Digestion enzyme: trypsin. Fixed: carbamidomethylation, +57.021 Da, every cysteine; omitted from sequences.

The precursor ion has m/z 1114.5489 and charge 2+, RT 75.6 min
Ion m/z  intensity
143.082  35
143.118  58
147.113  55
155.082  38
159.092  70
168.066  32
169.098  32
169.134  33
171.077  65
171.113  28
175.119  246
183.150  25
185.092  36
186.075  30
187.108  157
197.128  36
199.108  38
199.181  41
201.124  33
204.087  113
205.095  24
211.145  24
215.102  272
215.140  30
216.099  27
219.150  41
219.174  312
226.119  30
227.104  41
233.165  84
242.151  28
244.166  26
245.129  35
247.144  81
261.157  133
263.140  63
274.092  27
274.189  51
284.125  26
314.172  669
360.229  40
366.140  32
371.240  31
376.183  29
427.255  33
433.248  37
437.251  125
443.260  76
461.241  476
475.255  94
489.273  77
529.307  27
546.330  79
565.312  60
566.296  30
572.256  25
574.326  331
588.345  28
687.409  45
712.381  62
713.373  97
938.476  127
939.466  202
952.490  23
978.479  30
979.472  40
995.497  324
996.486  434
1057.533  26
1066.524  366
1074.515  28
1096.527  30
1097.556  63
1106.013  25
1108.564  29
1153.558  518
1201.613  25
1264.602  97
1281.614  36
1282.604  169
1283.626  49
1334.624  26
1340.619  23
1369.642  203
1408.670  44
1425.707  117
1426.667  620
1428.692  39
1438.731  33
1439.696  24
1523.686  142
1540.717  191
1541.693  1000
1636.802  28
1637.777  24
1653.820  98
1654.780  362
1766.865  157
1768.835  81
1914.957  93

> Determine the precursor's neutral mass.
2227.083 Da, from (m/z − 1.00728) × 2.

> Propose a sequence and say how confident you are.
DVVFLIDGSQ(+0.98)SAGPEFQYVR (prob. 0.99)

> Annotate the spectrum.
  155.082 GP internal
  175.119 y1
  187.108 a2
  199.108 PE-CO internal
  215.102 b2
  216.099 SAG internal
  219.150 VF-CO internal
  226.119 AGP internal
  227.104 PE internal
  247.144 VF internal
  263.140 YV internal
  274.189 y2
  284.125 GPE internal
  314.172 b3
  360.229 VFL internal
  433.248 a4
  437.251 y3
  461.241 b4
  489.273 FLID internal
  546.330 a5
  565.312 y4
  574.326 b5
  687.409 b6
  712.381 y5
  938.476 y7
  978.479 y8-NH3
  995.497 y8
  1057.533 b10-H2O
  1066.524 y9
  1153.558 y10
  1264.602 y11-H2O
  1282.604 y11
  1369.642 y12
  1426.667 y13
  1523.686 y14-H2O
  1541.693 y14
  1654.780 y15

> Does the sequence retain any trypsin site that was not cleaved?
None were missed.

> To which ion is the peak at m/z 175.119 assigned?
m/z 175.119 corresponds to y1, i.e. the last residue (R), charge 1+.

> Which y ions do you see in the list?
y1, y2, y3, y4, y5, y7, y8, y9, y10, y11, y12, y13, y14 and y15.

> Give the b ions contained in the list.
b2, b3, b4, b5 and b6.